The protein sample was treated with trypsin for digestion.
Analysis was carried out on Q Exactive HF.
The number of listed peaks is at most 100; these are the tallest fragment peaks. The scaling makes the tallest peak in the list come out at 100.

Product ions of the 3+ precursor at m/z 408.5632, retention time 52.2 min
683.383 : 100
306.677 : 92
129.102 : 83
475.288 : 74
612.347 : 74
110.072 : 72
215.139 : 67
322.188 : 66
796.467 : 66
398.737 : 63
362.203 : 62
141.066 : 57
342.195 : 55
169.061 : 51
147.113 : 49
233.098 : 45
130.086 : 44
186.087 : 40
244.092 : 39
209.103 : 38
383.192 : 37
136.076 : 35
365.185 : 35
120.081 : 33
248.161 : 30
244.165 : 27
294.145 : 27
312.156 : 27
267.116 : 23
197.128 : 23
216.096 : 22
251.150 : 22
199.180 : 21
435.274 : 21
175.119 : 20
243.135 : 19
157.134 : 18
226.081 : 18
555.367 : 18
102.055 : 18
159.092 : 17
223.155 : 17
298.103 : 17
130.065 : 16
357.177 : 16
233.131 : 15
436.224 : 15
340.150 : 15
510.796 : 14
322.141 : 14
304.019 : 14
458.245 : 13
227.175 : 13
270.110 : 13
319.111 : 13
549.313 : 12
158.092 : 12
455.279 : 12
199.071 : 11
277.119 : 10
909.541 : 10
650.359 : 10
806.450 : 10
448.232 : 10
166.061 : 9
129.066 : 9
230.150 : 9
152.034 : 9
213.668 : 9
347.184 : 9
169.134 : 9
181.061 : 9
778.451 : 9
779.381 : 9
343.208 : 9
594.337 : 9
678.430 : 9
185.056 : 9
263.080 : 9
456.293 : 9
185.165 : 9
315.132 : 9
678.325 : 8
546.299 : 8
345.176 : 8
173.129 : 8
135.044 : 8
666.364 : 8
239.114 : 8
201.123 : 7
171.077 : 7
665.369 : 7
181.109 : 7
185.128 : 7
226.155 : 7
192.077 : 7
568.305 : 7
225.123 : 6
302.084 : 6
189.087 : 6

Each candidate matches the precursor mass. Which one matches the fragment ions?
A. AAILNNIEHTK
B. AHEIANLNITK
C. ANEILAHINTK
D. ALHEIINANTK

It's C: ANEILAHINTK. Matched fragment ions of the b and y series: 2 for A, 4 for B, 12 for C and 5 for D.

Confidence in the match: confident, 99%
Ion assignments:
m/z 147.11: y1
m/z 248.16: y2
m/z 362.20: y3
m/z 475.29: y4
m/z 306.68: y5++
m/z 683.38: y6
m/z 342.20: y6++
m/z 796.47: y7
m/z 398.74: y7++
m/z 455.28: y8++
m/z 186.09: b2
m/z 315.13: b3
m/z 129.10: y1-H2O
m/z 130.09: y1-NH3
m/z 230.15: y2-H2O
m/z 345.18: y3-NH3
m/z 594.34: y5-H2O
m/z 665.37: y6-H2O
m/z 778.45: y7-H2O
m/z 510.80: y9-H2O++
m/z 568.31: y10-NH3++
m/z 169.06: b2-NH3
m/z 298.10: b3-NH3
m/z 158.09: a2
m/z 157.13: LA-CO internal
m/z 181.11: AH-CO internal
m/z 185.13: LA internal
m/z 199.18: IL-CO internal
m/z 209.10: AH internal
m/z 215.14: EI-CO internal
m/z 216.10: NT internal
m/z 223.16: HI-CO internal
m/z 225.12: EI-H2O internal
m/z 226.08: NE-H2O internal
m/z 227.18: IL internal
m/z 243.14: EI internal
m/z 244.09: NE internal
m/z 251.15: HI internal
m/z 322.19: LAH internal
m/z 357.18: NEI internal
m/z 435.27: ILAH internal
m/z 102.06: imm(E)
m/z 110.07: imm(H)